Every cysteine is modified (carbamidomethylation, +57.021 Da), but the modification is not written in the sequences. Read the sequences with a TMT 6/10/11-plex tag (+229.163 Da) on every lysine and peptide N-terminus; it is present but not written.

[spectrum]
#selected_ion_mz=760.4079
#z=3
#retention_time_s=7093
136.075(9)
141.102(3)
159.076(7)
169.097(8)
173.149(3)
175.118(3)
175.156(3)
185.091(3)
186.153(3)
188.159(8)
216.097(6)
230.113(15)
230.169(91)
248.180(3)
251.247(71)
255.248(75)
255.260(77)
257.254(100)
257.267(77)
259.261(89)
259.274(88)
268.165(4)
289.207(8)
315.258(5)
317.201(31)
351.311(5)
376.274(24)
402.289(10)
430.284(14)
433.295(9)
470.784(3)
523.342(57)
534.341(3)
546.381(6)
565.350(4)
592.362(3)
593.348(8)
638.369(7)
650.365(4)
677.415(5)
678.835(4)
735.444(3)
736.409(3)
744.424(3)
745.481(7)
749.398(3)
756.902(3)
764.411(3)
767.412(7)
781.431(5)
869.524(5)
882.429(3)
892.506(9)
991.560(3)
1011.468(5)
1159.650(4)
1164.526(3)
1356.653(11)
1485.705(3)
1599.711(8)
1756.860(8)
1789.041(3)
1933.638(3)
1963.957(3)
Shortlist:
1. SIYGNKFEDEN(deam)FK, very strong, 99%
Chemical formula: C96[13C]12H162N19[15N]3O31
Calculated monoisotopic mass: 2278.2090 Da
Precursor mass error: -3.1 ppm
Bonds covered: 10 of 12
Order taken from the database: K6-E8
Fragment assignments:
mz,ion
376.274,y1
523.342,y2
638.369,y3
767.412,y4
882.429,y5
317.201,b1
430.284,b2
593.348,b3
650.365,b4
764.411,b5
756.902,b9²⁺
1756.860,b11
749.398,y4-H2O
289.207,a1
402.289,a2
565.350,a3
136.075,immonium Y
230.169,intact tag

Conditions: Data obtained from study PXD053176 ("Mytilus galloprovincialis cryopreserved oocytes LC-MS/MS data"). The sample under study is from Mytilus galloprovincialis. Conditions of this sample: material: oocytes; multiplexed conditions: seawater control, DMSO 1.5 M, ethylene glycol 1.5 M, each cryoprotectant with flash freezing or monitored slow freezing; fraction: 5. Proteins were proteolysed with trypsin. Instrument: LTQ Orbitrap Elite.